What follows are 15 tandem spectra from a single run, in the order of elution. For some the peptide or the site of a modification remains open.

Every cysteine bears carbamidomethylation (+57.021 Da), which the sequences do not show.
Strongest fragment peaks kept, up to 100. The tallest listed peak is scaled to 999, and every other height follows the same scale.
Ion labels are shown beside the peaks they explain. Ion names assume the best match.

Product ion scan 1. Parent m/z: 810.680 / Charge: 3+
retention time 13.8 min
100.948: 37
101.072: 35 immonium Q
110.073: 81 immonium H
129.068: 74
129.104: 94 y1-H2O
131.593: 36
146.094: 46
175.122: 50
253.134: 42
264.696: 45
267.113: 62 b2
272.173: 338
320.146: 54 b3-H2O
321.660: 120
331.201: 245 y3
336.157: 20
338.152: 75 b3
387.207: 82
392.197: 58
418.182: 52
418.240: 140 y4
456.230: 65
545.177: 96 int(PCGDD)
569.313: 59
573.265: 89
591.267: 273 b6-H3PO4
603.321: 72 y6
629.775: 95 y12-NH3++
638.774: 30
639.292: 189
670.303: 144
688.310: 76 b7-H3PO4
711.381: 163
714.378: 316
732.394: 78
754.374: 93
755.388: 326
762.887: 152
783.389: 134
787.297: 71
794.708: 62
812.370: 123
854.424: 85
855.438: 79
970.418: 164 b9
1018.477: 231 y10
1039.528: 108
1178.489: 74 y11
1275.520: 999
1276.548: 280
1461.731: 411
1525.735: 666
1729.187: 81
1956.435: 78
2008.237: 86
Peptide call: HEAPSS[+79.9663]PLAGQPCGDDQNASPSK
Confidence: leaning, 65%
Next best: HEAPS[+79.9663]SPLAGQPCGDDQNASPSK (doubtful, 25%)
Localization is not certain.
Precursor neutral mass: 2429.018 Da

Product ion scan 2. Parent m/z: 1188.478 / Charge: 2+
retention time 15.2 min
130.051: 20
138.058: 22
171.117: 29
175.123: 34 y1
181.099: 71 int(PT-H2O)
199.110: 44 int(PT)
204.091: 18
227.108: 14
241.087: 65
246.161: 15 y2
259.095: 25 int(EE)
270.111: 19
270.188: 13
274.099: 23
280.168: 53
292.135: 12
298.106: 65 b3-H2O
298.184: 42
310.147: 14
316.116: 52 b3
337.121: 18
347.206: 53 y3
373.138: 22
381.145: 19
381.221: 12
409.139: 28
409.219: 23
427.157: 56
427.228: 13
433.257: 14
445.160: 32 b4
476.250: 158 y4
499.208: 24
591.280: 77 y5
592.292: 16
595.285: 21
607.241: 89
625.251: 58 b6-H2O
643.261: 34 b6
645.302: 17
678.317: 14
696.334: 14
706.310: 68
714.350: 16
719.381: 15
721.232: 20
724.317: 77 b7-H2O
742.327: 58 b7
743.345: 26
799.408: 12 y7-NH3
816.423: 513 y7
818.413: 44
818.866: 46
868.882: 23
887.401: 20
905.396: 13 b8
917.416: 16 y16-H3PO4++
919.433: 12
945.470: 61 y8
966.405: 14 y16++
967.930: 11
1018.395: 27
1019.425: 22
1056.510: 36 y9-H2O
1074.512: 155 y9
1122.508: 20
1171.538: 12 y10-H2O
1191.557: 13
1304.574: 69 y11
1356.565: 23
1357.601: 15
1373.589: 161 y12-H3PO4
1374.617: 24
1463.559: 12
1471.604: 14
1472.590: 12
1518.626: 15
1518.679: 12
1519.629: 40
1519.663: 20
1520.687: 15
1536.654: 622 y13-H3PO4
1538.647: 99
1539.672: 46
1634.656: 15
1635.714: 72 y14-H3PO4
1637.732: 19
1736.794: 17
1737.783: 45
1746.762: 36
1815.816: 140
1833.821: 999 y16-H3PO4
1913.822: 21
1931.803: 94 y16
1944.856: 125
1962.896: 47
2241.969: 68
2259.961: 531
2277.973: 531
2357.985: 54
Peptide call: EGEEPTVYS[+79.9663]DDEEPKDETAR
Confidence: confident, 99%
Modifications: phosphorylation on S9 | Share of listed intensity explained: 54% | Backbone bonds with an ion: 14 of 19 | Precursor neutral mass: 2374.941 Da

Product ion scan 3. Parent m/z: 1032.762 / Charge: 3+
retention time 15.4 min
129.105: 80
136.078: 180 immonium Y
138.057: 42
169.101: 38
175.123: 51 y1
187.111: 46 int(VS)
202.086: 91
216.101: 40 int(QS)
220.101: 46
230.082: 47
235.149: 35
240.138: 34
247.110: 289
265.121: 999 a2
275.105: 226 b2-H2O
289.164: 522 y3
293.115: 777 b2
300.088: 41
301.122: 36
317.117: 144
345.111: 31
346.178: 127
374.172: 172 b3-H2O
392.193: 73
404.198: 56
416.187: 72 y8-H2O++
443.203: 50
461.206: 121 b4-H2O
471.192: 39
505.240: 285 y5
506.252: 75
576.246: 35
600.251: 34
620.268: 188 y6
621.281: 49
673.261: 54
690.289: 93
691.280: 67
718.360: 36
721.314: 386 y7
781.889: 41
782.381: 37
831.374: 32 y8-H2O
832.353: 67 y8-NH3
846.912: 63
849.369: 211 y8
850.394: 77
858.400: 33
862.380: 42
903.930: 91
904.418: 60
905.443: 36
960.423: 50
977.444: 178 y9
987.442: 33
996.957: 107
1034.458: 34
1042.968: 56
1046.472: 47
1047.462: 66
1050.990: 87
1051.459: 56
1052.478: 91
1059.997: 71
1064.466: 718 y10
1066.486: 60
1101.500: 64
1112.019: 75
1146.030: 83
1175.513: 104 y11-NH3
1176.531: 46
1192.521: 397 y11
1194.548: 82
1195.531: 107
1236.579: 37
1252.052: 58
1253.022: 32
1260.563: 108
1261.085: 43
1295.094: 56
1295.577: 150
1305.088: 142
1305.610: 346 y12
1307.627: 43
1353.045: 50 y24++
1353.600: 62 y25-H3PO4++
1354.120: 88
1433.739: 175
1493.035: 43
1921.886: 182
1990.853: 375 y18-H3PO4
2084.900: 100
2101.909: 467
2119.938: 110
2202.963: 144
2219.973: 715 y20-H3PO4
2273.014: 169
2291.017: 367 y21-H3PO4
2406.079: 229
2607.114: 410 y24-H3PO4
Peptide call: EYVSNDATQS[+79.9663]DDEEKLQSQQTDTDGGR
Confidence: tentative, 60%
Next best: EYVSNDAT[+79.9663]QSDDEEKLQSQQTDTDGGR (tentative, 40%)
Localization is not certain.
Precursor neutral mass: 3095.264 Da

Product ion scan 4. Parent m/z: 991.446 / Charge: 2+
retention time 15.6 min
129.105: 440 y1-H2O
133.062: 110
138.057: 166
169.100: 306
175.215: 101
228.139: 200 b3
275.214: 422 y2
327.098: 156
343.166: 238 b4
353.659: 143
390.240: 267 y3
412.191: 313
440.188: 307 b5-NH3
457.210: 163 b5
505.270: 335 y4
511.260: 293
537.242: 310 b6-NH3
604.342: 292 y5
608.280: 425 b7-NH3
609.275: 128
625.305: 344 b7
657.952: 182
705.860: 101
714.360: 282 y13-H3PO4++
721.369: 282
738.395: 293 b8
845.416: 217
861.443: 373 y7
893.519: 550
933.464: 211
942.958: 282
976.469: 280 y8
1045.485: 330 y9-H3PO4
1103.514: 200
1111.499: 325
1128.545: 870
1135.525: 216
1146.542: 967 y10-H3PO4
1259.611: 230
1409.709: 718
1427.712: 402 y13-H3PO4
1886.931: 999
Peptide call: GGIDNPAITS[+79.9663]DQEVDDKK
Confidence: fairly confident, 95%
Modifications: phosphorylation on S10 | Share of listed intensity explained: 48% | Backbone bonds with an ion: 11 of 17 | Precursor neutral mass: 1980.877 Da

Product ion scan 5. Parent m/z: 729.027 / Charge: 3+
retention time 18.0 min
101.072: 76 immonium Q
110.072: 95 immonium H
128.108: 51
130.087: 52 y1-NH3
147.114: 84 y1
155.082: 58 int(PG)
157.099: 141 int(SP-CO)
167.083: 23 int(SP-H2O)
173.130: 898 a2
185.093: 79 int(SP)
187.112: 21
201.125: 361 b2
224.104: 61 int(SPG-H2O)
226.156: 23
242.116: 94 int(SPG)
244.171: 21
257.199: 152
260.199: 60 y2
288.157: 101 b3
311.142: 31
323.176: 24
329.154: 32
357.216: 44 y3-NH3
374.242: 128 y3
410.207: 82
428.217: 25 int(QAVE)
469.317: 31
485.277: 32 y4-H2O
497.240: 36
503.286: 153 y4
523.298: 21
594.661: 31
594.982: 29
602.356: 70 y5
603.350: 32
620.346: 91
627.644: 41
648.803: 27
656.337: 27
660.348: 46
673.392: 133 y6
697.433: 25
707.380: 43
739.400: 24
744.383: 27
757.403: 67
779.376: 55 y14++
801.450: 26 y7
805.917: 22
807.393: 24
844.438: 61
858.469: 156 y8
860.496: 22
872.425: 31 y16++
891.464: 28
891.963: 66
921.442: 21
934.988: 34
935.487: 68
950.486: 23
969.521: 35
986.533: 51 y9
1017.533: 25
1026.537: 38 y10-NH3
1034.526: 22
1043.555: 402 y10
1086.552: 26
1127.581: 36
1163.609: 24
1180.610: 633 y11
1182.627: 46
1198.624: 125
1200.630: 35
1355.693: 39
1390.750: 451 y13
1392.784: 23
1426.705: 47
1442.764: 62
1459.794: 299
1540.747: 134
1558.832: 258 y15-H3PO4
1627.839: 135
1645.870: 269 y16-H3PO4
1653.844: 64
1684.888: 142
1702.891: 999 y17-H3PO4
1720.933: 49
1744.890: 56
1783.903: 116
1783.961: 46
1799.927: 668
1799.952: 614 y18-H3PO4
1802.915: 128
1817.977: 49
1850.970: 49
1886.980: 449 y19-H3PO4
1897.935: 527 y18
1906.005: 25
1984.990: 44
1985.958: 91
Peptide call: TVSPGSVS[+79.9663]PIHGQGQAVENLK
Confidence: fairly confident, 85%
Next best: TVSPGS[+79.9663]VSPIHGQGQAVENLK (doubtful, 10%)
Localization is not certain.
Modifications: phosphorylation on S8 | Share of listed intensity explained: 66% | Backbone bonds with an ion: 16 of 20 | Precursor neutral mass: 2184.059 Da

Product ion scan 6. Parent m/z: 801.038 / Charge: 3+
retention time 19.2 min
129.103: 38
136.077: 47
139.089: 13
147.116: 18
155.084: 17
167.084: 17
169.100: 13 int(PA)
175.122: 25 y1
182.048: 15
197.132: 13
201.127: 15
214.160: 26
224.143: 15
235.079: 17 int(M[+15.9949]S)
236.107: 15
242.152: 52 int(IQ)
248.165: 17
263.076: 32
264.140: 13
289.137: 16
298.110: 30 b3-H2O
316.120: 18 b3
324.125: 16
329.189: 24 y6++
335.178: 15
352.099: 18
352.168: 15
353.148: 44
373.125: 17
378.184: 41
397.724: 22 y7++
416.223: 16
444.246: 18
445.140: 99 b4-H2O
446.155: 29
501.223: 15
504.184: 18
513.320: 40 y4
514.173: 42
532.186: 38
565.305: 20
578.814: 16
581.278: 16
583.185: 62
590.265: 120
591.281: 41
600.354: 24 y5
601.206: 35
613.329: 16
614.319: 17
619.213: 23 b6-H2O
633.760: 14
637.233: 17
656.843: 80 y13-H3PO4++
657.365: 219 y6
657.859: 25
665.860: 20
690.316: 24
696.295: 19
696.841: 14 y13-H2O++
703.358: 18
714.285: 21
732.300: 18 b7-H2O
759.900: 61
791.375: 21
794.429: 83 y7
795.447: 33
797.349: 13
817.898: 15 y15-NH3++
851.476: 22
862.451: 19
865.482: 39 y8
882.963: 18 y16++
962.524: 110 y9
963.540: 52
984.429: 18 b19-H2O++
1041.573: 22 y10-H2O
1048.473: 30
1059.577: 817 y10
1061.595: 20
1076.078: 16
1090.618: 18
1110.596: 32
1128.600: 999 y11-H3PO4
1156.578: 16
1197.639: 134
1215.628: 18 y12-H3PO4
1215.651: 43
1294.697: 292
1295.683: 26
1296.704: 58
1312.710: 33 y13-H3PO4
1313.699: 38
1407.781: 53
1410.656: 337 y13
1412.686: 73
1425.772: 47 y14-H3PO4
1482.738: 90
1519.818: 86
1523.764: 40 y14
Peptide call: EADM[+15.9949]SSIQIPSS[+79.9663]PPAHGSPQLR
Confidence: fairly confident, 90%
Next best: EADM[+15.9949]SSIQIPS[+79.9663]SPPAHGSPQLR (doubtful, 10%)
Localization is not certain.
Modifications: oxidation on M4 and phosphorylation on S12 | Share of listed intensity explained: 58% | Backbone bonds with an ion: 12 of 21 | Precursor neutral mass: 2400.092 Da

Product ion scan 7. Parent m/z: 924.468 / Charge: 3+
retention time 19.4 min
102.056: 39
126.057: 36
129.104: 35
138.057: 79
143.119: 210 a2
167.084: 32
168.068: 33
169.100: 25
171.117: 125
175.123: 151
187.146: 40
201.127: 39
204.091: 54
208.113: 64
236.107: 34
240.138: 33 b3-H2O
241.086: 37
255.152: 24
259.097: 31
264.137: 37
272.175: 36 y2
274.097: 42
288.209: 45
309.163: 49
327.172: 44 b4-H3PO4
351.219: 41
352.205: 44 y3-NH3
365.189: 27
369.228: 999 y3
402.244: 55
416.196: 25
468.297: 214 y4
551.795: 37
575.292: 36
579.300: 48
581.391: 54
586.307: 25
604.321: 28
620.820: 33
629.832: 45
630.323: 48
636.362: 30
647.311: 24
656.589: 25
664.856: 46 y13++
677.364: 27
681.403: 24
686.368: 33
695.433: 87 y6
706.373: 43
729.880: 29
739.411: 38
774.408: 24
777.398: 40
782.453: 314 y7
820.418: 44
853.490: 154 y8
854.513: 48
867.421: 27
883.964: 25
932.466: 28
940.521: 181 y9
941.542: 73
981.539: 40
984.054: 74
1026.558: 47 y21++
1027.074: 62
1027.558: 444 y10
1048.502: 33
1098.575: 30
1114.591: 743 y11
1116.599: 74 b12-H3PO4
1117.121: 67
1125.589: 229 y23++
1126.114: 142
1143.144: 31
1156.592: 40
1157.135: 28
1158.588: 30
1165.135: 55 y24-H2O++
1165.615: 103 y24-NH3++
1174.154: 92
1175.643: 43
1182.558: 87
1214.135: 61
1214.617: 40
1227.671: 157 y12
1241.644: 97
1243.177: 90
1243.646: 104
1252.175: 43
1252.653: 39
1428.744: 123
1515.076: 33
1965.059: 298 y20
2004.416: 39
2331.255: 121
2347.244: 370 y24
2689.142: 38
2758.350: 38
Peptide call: AVSS[+79.9663]PPTSPRPGSAATISSSASNIVPPR
Confidence: leaning, 80%
Next best: AVS[+79.9663]SPPTSPRPGSAATISSSASNIVPPR (doubtful, 20%)
Localization is not certain.
Precursor neutral mass: 2770.382 Da

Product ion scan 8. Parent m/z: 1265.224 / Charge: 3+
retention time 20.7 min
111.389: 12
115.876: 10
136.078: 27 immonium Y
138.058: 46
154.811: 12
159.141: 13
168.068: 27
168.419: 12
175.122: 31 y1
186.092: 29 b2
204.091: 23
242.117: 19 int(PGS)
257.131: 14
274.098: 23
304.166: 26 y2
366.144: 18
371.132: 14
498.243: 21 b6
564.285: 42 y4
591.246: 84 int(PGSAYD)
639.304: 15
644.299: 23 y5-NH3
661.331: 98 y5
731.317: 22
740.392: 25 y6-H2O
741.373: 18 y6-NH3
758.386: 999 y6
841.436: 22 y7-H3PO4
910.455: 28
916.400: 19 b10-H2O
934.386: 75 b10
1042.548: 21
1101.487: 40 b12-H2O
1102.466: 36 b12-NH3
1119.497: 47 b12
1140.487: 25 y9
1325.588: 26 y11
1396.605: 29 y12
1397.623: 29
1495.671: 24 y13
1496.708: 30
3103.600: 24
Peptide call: GQPGSAYDGTGQPSAAYLSM[+15.9949]SQGAVANANST[+79.9663]PPPYER
Confidence: leaning, 70%
Next best: GQPGSAYDGTGQPSAAYLSM[+15.9949]SQGAVANANS[+79.9663]TPPPYER (doubtful, 20%)
Localization is not certain.
Precursor neutral mass: 3792.650 Da

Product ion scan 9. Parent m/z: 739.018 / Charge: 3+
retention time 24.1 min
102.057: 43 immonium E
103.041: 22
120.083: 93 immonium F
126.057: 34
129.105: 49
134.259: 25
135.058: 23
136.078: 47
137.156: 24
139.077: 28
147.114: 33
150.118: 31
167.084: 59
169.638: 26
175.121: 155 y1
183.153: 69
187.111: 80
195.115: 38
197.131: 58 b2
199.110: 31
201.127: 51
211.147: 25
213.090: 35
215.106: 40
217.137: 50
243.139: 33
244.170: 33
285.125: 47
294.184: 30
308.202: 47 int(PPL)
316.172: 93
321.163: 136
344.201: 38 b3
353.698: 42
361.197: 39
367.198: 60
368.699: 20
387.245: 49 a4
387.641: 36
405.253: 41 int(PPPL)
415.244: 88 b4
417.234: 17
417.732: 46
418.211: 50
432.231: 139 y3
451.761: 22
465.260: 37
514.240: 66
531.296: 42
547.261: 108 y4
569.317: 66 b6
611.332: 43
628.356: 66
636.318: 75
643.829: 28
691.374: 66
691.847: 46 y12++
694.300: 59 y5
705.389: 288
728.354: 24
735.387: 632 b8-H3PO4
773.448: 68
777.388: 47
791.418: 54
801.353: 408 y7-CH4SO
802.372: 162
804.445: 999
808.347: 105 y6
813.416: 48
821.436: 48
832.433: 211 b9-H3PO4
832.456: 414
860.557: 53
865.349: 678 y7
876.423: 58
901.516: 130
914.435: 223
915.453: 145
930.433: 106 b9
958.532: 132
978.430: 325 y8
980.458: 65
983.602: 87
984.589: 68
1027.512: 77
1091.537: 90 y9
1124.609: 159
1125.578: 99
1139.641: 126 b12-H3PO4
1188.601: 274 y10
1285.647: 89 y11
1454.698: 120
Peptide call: VPFAPGPS[+79.9663]PPPLLGNM[+15.9949]DQER
Confidence: fairly confident, 90%
Modifications: phosphorylation on S8 and oxidation on M16 | Share of listed intensity explained: 42% | Backbone bonds with an ion: 15 of 19 | Precursor neutral mass: 2214.032 Da

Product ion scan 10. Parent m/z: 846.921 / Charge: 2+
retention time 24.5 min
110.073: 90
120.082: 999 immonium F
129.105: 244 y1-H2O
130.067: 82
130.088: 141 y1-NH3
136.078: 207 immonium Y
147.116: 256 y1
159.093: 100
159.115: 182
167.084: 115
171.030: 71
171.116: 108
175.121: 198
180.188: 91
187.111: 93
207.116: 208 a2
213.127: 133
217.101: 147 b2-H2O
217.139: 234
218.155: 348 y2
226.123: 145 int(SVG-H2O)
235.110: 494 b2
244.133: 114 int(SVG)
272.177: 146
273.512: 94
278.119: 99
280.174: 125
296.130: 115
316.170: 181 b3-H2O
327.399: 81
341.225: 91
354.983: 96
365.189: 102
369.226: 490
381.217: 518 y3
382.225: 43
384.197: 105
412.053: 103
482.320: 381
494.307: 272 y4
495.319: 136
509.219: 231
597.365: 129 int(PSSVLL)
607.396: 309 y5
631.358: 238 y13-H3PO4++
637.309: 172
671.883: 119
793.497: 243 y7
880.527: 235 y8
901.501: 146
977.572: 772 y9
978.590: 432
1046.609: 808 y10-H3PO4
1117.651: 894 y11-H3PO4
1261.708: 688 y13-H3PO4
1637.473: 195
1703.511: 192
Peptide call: FSVGSAS[+79.9663]PSSVLLYAK
Confidence: fairly confident, 90%
Modifications: phosphorylation on S7 | Share of listed intensity explained: 62% | Backbone bonds with an ion: 9 of 15 | Precursor neutral mass: 1691.827 Da

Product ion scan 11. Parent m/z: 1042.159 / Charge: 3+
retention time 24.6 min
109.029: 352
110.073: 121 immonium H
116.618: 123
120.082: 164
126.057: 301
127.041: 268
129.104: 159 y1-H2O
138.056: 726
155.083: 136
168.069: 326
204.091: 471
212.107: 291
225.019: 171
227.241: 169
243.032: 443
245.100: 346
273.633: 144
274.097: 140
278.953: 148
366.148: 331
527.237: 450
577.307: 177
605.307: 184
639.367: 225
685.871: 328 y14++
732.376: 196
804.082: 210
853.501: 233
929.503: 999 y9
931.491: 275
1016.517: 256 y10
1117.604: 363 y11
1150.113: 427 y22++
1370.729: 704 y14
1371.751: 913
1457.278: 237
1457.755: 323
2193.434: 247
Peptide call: NS[+79.9663]PM[+15.9949]AQTPPCHLPNIPGVTSPGALIEDSK
Confidence: doubtful, 35%
Next best: NSPM[+15.9949]AQT[+79.9663]PPCHLPNIPGVTSPGALIEDSK (doubtful, 20%)
Localization is not certain.
Precursor neutral mass: 3123.455 Da

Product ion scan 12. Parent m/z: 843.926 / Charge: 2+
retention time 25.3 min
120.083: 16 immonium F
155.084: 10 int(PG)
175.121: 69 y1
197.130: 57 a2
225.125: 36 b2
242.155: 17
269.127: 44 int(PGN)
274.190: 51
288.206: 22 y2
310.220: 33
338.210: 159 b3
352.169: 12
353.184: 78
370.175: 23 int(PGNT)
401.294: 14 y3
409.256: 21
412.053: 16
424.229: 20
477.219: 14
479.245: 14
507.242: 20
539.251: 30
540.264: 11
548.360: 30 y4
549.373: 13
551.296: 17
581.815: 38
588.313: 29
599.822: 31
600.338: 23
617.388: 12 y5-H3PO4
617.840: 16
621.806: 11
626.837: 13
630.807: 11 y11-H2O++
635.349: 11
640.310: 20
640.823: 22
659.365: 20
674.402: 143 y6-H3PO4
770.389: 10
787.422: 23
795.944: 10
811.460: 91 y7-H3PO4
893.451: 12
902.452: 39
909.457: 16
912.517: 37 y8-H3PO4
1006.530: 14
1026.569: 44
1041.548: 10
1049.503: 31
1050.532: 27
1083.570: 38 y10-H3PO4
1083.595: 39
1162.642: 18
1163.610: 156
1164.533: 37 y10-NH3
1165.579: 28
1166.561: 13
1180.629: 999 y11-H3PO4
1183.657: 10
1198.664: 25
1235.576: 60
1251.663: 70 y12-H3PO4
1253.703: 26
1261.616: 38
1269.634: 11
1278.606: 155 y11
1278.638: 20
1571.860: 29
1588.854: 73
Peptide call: [-17.0265]-QLLAPGNTHGS[+79.9663]FLIR
Confidence: confident, 99%
Modifications: cyclisation to pyroglutamate on the N-terminus and phosphorylation on S11 | Share of listed intensity explained: 60% | Backbone bonds with an ion: 7 of 14 | Precursor neutral mass: 1685.837 Da

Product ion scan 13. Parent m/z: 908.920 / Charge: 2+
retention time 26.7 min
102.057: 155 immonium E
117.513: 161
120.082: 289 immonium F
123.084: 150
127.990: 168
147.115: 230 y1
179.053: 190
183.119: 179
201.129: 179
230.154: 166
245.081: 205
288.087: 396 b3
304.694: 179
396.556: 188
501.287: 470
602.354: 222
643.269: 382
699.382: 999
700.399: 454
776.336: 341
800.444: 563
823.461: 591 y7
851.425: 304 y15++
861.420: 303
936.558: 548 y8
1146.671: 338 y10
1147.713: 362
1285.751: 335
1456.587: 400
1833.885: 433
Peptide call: DGDESS[+79.9663]PILTSFELVK
Confidence: leaning, 70%
Next best: DGDES[+79.9663]SPILTSFELVK (doubtful, 20%)
Localization is not certain.
Precursor neutral mass: 1815.825 Da

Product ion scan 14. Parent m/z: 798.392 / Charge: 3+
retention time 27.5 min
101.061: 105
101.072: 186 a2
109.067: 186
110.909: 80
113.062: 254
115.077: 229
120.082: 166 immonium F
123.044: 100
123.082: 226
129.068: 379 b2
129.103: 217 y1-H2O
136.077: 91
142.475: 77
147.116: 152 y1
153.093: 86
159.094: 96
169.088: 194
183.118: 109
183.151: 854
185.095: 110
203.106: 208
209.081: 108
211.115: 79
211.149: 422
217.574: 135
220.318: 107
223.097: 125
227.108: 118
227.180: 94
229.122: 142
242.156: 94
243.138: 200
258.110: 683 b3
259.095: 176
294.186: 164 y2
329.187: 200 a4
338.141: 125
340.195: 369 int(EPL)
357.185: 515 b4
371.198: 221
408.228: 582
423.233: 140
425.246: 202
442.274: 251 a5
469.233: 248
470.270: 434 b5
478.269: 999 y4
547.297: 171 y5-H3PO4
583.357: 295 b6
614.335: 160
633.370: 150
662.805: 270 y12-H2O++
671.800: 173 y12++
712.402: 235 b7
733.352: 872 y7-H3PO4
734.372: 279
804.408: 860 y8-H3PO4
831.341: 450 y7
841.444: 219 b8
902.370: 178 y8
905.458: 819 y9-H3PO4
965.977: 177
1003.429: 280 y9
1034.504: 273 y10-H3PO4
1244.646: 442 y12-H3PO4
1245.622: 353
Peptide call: GAEVLLEEPLPLETAGES[+79.9663]PSFK
Confidence: confident, 98%
Modifications: phosphorylation on S18 | Share of listed intensity explained: 58% | Backbone bonds with an ion: 14 of 21 | Precursor neutral mass: 2392.154 Da

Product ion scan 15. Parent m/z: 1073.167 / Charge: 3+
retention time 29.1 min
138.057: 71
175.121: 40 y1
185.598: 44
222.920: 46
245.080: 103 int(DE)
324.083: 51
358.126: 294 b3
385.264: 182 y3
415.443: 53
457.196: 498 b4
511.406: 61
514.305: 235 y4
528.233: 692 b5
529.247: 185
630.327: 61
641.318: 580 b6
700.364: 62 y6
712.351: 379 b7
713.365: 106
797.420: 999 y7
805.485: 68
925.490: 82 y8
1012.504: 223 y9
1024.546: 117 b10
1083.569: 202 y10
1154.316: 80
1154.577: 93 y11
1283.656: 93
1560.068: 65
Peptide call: [+42.0106]-ADEVALALQAAGS[+79.9663]PSAAAAM[+15.9949]EAASQPADEPLR
Confidence: leaning, 70%
Next best: [+42.0106]-ADEVALALQAAGSPS[+79.9663]AAAAM[+15.9949]EAASQPADEPLR (doubtful, 15%)
Localization is not certain.
Precursor neutral mass: 3216.479 Da

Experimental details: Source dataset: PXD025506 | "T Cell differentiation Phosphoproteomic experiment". Taxon: Mus musculus. Cells lysed in SDS, S-trap digestion with trypsin, C18 desalting, Fe-NTA phosphopeptide enrichment on AssayMAP Bravo; nanoACQUITY C18 100-min gradient, Q Exactive positive mode DDA, PEAKS label-free quantitation. The sample: strain: D10.G4.1 T cell line; material: CD4+ T cells; time: 10 min; medium: RPMI 1640 with 10% fetal bovine serum and IL-2; extract: Fe-NTA phosphopeptide enrichment of tryptic digest. The proteins were cleaved with trypsin. Instrument of acquisition: Q Exactive HF.